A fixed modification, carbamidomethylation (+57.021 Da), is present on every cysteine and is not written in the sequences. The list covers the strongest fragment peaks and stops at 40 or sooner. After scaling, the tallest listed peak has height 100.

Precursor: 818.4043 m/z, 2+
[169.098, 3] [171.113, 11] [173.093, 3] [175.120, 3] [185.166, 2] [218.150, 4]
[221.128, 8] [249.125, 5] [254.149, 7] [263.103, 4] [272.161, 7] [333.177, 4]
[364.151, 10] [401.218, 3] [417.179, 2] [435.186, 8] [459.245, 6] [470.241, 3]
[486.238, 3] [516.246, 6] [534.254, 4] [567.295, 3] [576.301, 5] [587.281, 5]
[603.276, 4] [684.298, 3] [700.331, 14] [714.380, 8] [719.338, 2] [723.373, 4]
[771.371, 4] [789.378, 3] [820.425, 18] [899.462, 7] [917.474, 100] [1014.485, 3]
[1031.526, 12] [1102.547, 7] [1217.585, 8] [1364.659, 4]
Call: VATFDANPPFGSVDAK
Conf.: 0.99
Competing matches: none in contention
PTMs: none; Error: +0.0 ppm; Matched intensity: 85%; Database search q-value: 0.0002
What each peak is: 171.113: b2+, 173.093: internal AT, 218.150: y2+, 221.128: internal TF-CO, 249.125: internal TF, 254.149: b3-H2O+, 263.103: internal FD, 272.161: b3+, 333.177: y3+, 364.151: internal TFD, 401.218: b4-H2O+, 435.186: internal ATFD, 459.245: y9++, 486.238: internal PPFGS, 516.246: b5-H2O+, 534.254: b5+, 576.301: y6+, 587.281: b6-H2O+, 603.276: internal PFGSVD, 719.338: b7+, 723.373: y7+, 820.425: y8+, 899.462: y9-H2O+, 917.474: y9+, 1014.485: y10-NH3+, 1031.526: y10+, 1102.547: y11+, 1217.585: y12+, 1364.659: y13+

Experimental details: Cleavage enzyme: trypsin. How were the spectra acquired? On Orbitrap Exploris 240, using HCD.